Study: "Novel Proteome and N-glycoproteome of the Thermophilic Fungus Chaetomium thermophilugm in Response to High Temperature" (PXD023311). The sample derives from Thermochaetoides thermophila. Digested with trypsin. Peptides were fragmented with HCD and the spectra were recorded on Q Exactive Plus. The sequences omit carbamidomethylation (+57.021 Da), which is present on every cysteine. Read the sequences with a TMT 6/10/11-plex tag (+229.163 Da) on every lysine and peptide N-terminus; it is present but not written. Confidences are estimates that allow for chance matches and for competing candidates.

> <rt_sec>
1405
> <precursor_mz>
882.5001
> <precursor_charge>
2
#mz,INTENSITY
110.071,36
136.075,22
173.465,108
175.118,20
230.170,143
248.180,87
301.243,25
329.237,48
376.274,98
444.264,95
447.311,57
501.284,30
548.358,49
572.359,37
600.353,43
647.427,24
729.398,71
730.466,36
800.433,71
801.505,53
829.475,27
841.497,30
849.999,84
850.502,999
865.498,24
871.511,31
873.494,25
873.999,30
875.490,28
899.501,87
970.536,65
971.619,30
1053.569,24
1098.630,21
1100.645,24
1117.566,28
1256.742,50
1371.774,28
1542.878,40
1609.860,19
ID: VDGVEAVAM(ox)VTAK (very strong)
Modified residues: oxidation on M9; Chemical formula: C71[13C]8H136N16[15N]2O24S; Monoisotopic mass: 1762.9905 Da; Precursor error: -2.7 ppm; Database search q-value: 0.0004; Source protein: Serine-type endopeptidase-like protein (CTHT_0039850, G0S8P3); Residues: 439-451; Protein's organism: Chaetomium thermophilum; Precursor neutral mass: 1762.986 Da
Interpreted peaks:
230.170 cleaved tag
301.243 a1
329.237 b1
376.274 y1
444.264 b2
447.311 y2
501.284 b3
548.358 y3
572.359 a4
600.353 b4
647.427 y4
729.398 b5
730.466 y5-CH4SO
800.433 b6
801.505 y6-CH4SO
850.502 p-CH4SO++
865.498 y6
871.511 a7
873.494 p-H2O++
873.999 p-H2O++ 13C
899.501 b7
970.536 b8
1053.569 b9-CH4SO
1100.645 y9-CH4SO
1117.566 b9
1256.742 y11-CH4SO